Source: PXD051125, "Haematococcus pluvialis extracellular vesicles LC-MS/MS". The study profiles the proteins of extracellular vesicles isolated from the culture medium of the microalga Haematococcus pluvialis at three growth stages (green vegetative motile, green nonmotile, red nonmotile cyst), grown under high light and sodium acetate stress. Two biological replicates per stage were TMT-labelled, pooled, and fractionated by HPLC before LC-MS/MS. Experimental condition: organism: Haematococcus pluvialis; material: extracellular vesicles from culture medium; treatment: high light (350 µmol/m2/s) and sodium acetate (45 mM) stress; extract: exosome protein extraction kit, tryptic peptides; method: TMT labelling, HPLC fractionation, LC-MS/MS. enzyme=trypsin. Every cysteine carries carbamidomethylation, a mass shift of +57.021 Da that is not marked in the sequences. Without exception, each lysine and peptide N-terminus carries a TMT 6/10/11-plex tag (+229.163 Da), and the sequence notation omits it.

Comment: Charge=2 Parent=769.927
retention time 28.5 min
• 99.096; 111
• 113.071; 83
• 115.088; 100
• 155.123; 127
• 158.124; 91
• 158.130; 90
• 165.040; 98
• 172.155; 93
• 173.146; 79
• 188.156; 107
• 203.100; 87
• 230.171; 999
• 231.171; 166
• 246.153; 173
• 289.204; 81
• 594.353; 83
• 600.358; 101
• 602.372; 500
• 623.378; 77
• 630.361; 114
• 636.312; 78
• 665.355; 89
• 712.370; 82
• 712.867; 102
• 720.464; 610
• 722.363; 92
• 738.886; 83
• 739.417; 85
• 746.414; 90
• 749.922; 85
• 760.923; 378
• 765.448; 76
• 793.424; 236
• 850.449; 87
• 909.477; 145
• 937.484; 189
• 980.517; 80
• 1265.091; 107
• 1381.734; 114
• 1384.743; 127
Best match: SIEAYGSPEK (very strong, 99%)
Mods: only the fixed ones
Formula: C63[13C]8H113N13[15N]2O22
Monoisotopic mass: 1537.8394 Da
Explained intensity: 30%
Backbone bonds with an ion: 5 of 9
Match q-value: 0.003
Protein match: PsbP domain-containing protein (HaLaN_24090, A0A6A0A0Z0)
Protein positions: 133-142
Order not fixed by the main ion series: S1-E3, P8-K10
Fragment ions:
• 99.096; 111 <unknown>
• 113.071; 83 <unknown>
• 115.088; 100 <unknown>
• 155.123; 127 <unknown>
• 158.124; 91 <unknown>
• 158.130; 90 <unknown>
• 165.040; 98 <unknown>
• 172.155; 93 <unknown>
• 173.146; 79 <unknown>
• 188.156; 107 <unknown>
• 203.100; 87 <unknown>
• 230.171; 999 <unknown>
• 231.171; 166 <unknown>
• 246.153; 173 <unknown>
• 289.204; 81 <a1>
• 594.353; 83 <unknown>
• 600.358; 101 <unknown>
• 602.372; 500 <y3>
• 623.378; 77 <unknown>
• 630.361; 114 <b4>
• 636.312; 78 <unknown>
• 665.355; 89 <unknown>
• 712.370; 82 <unknown>
• 712.867; 102 <unknown>
• 720.464; 610 <unknown>
• 722.363; 92 <unknown>
• 738.886; 83 <unknown>
• 739.417; 85 <unknown>
• 746.414; 90 <y5>
• 749.922; 85 <unknown>
• 760.923; 378 <parent-H2O++>
• 765.448; 76 <unknown>
• 793.424; 236 <b5>
• 850.449; 87 <b6>
• 909.477; 145 <y6>
• 937.484; 189 <b7>
• 980.517; 80 <y7>
• 1265.091; 107 <unknown>
• 1381.734; 114 <unknown>
• 1384.743; 127 <unknown>